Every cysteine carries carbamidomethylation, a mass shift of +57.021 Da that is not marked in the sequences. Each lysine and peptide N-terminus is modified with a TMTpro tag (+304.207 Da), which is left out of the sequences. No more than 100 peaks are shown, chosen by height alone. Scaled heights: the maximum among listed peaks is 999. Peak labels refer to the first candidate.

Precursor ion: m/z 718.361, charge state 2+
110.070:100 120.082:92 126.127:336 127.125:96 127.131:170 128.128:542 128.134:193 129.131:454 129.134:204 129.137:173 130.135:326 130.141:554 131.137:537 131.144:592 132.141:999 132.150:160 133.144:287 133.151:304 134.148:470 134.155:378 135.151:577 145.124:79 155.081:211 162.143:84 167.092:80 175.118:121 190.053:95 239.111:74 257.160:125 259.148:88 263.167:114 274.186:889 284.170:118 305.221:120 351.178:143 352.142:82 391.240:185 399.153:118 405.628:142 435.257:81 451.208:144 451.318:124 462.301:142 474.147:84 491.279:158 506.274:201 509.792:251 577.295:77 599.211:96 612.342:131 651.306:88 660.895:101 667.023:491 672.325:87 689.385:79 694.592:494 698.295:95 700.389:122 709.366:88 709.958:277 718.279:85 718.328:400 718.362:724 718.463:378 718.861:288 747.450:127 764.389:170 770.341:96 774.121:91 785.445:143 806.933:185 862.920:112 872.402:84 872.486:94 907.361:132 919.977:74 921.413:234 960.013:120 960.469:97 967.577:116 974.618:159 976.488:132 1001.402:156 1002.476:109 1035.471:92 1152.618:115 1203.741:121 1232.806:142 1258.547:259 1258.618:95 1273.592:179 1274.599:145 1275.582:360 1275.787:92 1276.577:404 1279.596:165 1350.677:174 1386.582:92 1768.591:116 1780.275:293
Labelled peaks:
y1: 175.118
y2: 274.186
y6: 672.325
b2: 491.279
b3: 651.306
b4: 764.389
y2-NH3: 257.160
precursor 2+: 718.362
reporter ion: 126.127
reporter ion: 127.125
reporter ion: 127.131
reporter ion: 128.128
reporter ion: 128.134
reporter ion: 129.131
reporter ion: 129.134
reporter ion: 129.137
reporter ion: 130.135
reporter ion: 130.141
reporter ion: 131.137
reporter ion: 131.144
reporter ion: 132.141
reporter ion: 132.150
reporter ion: 133.144
reporter ion: 133.151
reporter ion: 134.148
reporter ion: 134.155
reporter ion: 135.151
precursor 2+ iso1: 718.861
Hits: {"EGCIPEGDVR": "good"}
Mods: only the fixed ones; Monoisotopic mass: 1434.7098 Da; Explained intensity: 48%; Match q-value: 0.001

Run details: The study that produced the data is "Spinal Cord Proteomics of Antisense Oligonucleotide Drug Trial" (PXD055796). Biological source: Homo sapiens. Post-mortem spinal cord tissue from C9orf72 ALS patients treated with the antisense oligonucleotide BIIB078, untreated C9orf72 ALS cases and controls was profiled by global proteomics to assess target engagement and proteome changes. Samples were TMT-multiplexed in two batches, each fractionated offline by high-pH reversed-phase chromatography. Recorded for this sample: run type: fraction series; material: spinal cord tissue; extract: high-pH reversed-phase peptide fraction; fraction: 24. Proteolytic enzyme: trypsin. The measurements used Orbitrap Astral as the mass spectrometer and HCD for fragmentation.